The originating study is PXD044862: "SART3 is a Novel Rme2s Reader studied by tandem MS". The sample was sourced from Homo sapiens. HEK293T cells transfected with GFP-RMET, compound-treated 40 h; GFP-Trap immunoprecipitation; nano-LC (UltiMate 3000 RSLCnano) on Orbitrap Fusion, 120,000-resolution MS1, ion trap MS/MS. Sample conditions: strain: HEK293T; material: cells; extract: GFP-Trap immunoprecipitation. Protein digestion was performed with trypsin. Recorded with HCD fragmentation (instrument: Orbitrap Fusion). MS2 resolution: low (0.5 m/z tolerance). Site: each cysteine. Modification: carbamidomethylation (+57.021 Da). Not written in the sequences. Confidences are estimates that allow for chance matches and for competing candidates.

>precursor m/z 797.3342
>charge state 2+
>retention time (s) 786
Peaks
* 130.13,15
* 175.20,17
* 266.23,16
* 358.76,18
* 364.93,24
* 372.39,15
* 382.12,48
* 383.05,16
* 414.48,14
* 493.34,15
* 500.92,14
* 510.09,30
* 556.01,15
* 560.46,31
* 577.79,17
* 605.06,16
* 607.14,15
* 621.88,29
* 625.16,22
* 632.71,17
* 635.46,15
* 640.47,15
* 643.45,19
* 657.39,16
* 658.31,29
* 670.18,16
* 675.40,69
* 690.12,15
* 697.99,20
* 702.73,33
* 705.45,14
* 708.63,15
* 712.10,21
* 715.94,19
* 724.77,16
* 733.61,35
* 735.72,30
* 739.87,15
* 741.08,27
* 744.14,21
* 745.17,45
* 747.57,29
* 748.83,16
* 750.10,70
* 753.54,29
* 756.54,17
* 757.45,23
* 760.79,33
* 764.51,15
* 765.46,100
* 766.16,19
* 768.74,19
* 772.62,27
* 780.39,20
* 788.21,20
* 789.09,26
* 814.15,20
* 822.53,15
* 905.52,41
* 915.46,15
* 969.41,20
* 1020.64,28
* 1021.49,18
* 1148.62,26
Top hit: DEHQDFM(ox)DEQKR
Confidence: 99%
Chemical formula: C64H96N20O26S
Monoisotopic mass: 1592.6525 Da
Mass error: +0.8 ppm
Share of listed intensity explained: 22%
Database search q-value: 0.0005
Source protein: Small ribosomal subunit protein mS33 (MRPS33, Q9Y291)
Measured neutral mass: 1592.654 Da
Order not shown by the fragments: E2-H3, E9-K11
Peak annotations: 675.40 is y5 | 382.12 is b3 | 560.46 is y4 | 510.09 is b4 | 658.31 is y5-NH3 | 625.16 is b5 | 969.41 is y7 | 788.21 is p-H2O^2+ | 175.20 is y1 | 657.39 is y5-H2O | 383.05 is b3 iso1 | 822.53 is y6 | 739.87 is y11^2+